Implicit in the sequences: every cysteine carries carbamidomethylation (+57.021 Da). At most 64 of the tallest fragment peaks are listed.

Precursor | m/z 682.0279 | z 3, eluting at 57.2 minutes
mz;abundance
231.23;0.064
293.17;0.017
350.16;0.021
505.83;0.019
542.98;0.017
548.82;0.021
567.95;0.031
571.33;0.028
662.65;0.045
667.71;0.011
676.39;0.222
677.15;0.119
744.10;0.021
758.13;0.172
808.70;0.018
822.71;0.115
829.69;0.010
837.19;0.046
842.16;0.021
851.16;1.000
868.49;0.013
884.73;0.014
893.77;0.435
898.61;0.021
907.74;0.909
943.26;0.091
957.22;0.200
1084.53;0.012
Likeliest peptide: LRRESPESEGPIYEGLVI
How sure: 99%
Close rivals: none found
Formula: C90H146N24O30
Theoretical neutral mass: 2043.0637 Da
Precursor mass error: -0.9 ppm
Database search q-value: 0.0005
Protein match: Vacuolar protein sorting-associated protein 35 (VPS35, A0ABM5EV28)
Neutral mass: 2043.062 Da
Fragment matches: [(231.23, "y2"), (548.82, "b14³⁺"), (567.95, "b15³⁺"), (571.33, "b10²⁺"), (758.13, "b13²⁺"), (822.71, "b14²⁺"), (842.16, "b15-H2O²⁺"), (851.16, "b15²⁺"), (868.49, "b7"), (898.61, "b16-H2O²⁺"), (907.74, "b16²⁺"), (957.22, "b17²⁺ or y17-H2O²⁺"), (1084.53, "b9")]

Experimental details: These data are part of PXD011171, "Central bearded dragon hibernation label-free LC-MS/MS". This one is from Pogona vitticeps. The study profiles transcriptome and proteome changes across the hibernation season in a reptile, the central bearded dragon. Brain, heart and skeletal muscle were taken from three male animals per time point; proteomics compared late hibernation with 2 months post-arousal using label-free quantification. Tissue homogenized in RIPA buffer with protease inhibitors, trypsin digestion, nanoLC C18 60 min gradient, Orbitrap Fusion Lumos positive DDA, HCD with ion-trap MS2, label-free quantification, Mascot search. Enzymatic digestion was performed using trypsin. These spectra were measured on Orbitrap Fusion Lumos. Fragments were measured at unit resolution, so match them within 0.5 m/z.